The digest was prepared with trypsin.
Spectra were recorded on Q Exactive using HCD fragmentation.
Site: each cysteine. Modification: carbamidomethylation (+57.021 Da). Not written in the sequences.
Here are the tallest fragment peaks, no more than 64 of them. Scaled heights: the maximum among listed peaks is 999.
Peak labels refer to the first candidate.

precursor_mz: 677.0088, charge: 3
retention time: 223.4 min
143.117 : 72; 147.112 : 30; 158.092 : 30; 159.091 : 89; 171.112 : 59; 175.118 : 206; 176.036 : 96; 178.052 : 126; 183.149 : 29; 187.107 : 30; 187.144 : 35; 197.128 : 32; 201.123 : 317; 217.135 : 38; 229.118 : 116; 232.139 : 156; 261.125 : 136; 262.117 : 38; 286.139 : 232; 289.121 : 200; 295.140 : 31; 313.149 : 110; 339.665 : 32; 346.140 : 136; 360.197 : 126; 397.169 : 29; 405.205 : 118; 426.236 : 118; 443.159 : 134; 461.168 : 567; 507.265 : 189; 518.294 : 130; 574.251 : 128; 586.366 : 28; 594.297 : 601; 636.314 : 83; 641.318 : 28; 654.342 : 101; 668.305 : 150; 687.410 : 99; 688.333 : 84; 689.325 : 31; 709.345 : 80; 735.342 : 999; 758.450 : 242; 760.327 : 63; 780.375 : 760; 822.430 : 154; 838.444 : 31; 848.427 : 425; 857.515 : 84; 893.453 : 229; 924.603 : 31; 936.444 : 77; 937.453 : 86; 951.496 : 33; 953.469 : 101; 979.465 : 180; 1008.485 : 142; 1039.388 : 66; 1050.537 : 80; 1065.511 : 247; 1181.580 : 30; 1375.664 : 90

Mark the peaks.
175.118: y1 +R, 405.205: y3 +TE, 518.294: y4 +I, 339.665: y5++ +C, 735.342: y6 +G, 848.427: y7 +L, 979.465: y8 +M, 1375.664: y12, 688.333: y12++, 229.118: b2 +DL, 654.342: b6, 937.453: b9 +PEG, 1050.537: b10 +L, 1181.580: b11 +M, 158.092: y1-NH3, 201.123: a2, 295.140: internal-PTN-H2O, 313.149: internal-PTN

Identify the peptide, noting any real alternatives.
DLPTNLPEGLMLGCITER
Chance of being right: 0.99

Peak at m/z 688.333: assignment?
Identity of m/z 688.333: y12++ - the last 12 residues (PEGLMLGCITER), charge 2+.

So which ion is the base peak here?
m/z 735.342 represents y6, namely the last 6 residues (GCITER), charge 1+.